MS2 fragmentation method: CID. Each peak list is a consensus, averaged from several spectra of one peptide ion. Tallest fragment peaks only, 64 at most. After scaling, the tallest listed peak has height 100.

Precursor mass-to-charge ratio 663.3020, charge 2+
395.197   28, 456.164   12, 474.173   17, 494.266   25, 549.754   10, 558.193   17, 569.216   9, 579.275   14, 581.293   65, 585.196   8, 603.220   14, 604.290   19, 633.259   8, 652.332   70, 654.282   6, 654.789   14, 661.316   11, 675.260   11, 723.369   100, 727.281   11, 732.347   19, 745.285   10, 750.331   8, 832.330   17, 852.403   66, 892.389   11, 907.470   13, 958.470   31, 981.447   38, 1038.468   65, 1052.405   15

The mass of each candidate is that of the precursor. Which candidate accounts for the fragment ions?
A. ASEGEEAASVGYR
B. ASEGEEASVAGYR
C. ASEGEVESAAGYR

Answer: A

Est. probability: 0.99
Explained peaks: {"y3": 395.20, "b5-H2O": 456.16, "b5": 474.17, "y4": 494.27, "y5": 581.29, "b6-H2O": 585.20, "b6": 603.22, "y6": 652.33, "precursor-H2O²⁺": 654.28, "precursor-NH3²⁺": 654.79, "y7": 723.37, "b8-H2O": 727.28, "b8": 745.29, "b9": 832.33, "y8": 852.40, "y9": 981.45, "y10": 1038.47}